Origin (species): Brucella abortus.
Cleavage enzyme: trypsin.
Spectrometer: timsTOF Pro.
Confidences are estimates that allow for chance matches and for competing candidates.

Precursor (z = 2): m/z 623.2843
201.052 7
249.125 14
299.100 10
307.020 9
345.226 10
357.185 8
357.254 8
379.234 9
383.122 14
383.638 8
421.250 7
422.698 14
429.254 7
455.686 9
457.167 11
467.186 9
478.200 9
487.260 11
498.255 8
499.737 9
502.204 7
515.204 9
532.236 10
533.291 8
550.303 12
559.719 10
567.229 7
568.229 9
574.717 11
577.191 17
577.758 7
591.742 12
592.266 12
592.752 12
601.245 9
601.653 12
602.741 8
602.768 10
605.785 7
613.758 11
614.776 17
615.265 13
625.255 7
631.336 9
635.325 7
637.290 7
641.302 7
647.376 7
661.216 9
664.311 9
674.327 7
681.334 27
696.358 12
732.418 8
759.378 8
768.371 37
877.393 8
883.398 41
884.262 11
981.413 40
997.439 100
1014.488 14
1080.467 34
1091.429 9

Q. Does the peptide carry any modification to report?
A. No modification to report.

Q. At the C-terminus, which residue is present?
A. Arginine (R).

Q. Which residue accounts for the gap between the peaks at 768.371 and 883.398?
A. Observed difference: 115.027. Matching residue: aspartate (D). Residue mass: 115.027.

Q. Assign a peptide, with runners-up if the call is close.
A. FTNDSMEFVR [very high]

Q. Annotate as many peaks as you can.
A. 997.439 [y8], 883.398 [y7], 768.371 [y6], 1080.467 [y9-H2O], 681.334 [y5], 614.776 [parent-NH3++], 249.125 [b2], 550.303 [y4], 664.311 [y5-NH3], 478.200 [b4], 421.250 [y3]

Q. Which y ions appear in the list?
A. y3, y4, y5, y6, y7 and y8.

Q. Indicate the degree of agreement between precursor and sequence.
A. Calculated m/z: 623.2821; error: +3.6 ppm.